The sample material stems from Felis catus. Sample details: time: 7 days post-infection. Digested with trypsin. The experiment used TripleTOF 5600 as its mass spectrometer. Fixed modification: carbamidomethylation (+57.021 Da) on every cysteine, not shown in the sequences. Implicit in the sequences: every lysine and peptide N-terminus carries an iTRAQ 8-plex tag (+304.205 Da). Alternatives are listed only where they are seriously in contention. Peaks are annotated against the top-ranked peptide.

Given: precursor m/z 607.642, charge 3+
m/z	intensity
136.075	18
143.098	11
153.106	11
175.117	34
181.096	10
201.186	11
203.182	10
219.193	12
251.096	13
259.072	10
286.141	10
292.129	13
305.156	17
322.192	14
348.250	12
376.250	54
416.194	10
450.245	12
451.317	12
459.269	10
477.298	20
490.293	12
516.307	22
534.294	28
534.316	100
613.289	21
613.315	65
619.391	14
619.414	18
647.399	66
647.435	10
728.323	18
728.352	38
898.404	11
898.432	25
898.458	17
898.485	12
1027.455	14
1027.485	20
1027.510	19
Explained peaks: 175.117 -> y1 +R | 322.192 -> y2 +F | 450.245 -> y3 +Q | 613.315 -> y4 +Y | 728.323 -> y5 +D | 898.432 -> y7 +GL | 1027.485 -> y8 +E | 376.250 -> b1 +A | 477.298 -> b2 +T | 534.316 -> b3 +G | 647.399 -> b4 +L | 305.156 -> y2-NH3 | 516.307 -> b3-H2O | 348.250 -> a1 | 286.141 -> internal GLD | 292.129 -> internal YQ | 136.075 -> imm(Y)
Proposed sequence: ATGLM(ox)EGLDYQFR
Est. probability: 99%
PTMs: oxidation on M5
Molecular formula: C73[13C]7H125N20[15N]O25S
Calculated mass: 1819.9081 Da
Explained intensity: 61%
From protein: Titin (TTN, A0ABI8A553)
Location: 29961-29973
Residues the ladder does not order: G7-L8